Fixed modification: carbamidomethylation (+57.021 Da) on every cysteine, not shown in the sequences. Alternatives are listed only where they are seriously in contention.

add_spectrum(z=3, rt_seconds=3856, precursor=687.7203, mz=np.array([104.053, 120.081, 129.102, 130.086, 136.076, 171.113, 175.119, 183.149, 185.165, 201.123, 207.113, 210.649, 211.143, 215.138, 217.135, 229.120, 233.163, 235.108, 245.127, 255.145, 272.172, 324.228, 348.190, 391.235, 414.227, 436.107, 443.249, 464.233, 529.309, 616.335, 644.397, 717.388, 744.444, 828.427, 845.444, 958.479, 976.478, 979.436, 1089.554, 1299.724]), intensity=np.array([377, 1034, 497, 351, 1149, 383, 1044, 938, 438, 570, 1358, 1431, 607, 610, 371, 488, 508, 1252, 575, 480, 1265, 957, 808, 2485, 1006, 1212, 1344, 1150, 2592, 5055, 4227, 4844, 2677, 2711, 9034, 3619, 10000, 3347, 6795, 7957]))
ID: AYLTSILPLLMQTSASVPR (confidence 99%)
Mods: none; Formula: C93H157N23O27S; Mass error: +2.5 ppm; Backbone bonds with an ion: 11 of 18; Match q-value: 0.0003; Order not shown by the fragments: A1-Y2, T4-L7, P8-L9, A15-V17
Peak identities: {"104.05": "M immonium", "136.08": "Y immonium", "175.12": "y1", "183.15": "int. LP-CO", "201.12": "int. SI", "207.11": "a2", "211.14": "int. LP", "215.14": "int. LT", "235.11": "b2", "255.15": "y2-NH3", "272.17": "y2", "324.23": "int. ILP", "348.19": "b3", "414.23": "y8-H2O++", "529.31": "y5", "616.34": "y6", "717.39": "y7", "828.43": "y8-NH3", "845.44": "y8", "958.48": "y9-H2O", "976.48": "y9", "1089.55": "y10", "1299.72": "y12"}

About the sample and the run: Sampled organism(s): Polytomella sp. SAG 198.80. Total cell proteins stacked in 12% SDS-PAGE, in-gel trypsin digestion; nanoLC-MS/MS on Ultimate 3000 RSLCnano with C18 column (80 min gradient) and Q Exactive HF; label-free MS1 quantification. Conditions of this sample: strain: SAG 198.80; material: cells; medium: HBP medium with butyrate (1 gC/L); time: exponential growth phase. The protein sample was treated with trypsin for digestion. Acquisition was done on Q Exactive HF.